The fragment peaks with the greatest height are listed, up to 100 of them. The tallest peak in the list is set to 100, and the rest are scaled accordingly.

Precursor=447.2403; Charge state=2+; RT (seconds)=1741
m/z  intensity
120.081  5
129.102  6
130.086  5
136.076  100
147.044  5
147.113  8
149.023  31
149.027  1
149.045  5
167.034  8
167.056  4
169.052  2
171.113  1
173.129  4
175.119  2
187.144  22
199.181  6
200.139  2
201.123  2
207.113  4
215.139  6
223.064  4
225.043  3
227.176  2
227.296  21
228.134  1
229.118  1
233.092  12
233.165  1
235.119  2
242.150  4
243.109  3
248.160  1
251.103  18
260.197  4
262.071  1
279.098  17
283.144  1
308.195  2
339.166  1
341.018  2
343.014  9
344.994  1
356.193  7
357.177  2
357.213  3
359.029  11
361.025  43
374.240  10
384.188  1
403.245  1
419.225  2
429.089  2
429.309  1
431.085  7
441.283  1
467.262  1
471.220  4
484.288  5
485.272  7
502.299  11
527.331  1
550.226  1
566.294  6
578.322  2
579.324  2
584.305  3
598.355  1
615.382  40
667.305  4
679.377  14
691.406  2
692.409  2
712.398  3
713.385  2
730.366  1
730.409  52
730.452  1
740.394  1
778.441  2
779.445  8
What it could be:
  YDLQNLK	fairly high
Modifications: none
Theoretical neutral mass: 892.4654 Da
Precursor error: +0.7 ppm
Backbone bonds with an ion: 6 of 6
Precursor neutral mass: 892.466 Da
Stretches of unproven order: none
Ion assignments:
136.076: immonium Y
730.409: y6
615.382: y5
251.103: a2
279.098: b2
502.299: y4
374.240: y3
147.113: y1
356.193: int. LQN
485.272: y4-NH3
129.102: y1-H2O
130.086: y1-NH3
484.288: y4-H2O
242.150: int. LQ
260.197: y2
471.220: int. DLQN
712.398: y6-H2O
243.109: int. QN
357.213: y3-NH3
201.123: int. DL-CO
308.195: y5++
357.177: int. DLQ
200.139: int. NL-CO
713.385: y6-NH3
229.118: int. DL
228.134: int. NL
598.355: y5-NH3

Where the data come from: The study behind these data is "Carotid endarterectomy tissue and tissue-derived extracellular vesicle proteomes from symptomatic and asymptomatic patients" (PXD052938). The sample material stems from Homo sapiens. The enzyme used for digestion was trypsin. Instrument: Orbitrap Exploris 480, HCD.